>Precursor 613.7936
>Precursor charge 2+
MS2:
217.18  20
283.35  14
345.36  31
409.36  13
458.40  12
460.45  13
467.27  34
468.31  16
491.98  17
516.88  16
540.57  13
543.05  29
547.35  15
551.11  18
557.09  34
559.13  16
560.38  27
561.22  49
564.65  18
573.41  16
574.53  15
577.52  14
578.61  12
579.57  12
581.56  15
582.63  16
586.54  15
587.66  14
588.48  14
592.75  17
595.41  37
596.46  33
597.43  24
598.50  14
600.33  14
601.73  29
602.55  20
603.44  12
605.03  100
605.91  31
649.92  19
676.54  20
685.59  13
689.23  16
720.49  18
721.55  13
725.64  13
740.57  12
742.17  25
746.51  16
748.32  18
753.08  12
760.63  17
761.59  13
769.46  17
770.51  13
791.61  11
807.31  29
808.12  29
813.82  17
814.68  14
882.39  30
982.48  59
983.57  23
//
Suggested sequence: MIDM(+15.99)FDLPTK
Estimated probability: 98%
Elemental formula: C54H87N11O17S2; Theoretical neutral mass: 1225.5723 Da; Share of listed intensity explained: 26%; Bond coverage: 5 of 9; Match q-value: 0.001; Neutral mass: 1225.573 Da
Fragment assignments: {"p-H2O 2+": 605.03, "y8": 982.48, "y3": 345.36, "b7": 882.39, "y8 iso1": 983.57, "a2": 217.18, "y6": 720.49, "b6": 769.46, "y8 2+": 491.98, "y5": 573.41, "y4": 458.40}

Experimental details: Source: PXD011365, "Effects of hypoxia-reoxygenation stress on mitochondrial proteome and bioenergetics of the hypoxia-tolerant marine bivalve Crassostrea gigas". The sample originates from Magallana gigas. Proteins were subjected to digestion with trypsin. Fragments were measured at unit resolution, so match them within 0.5 m/z.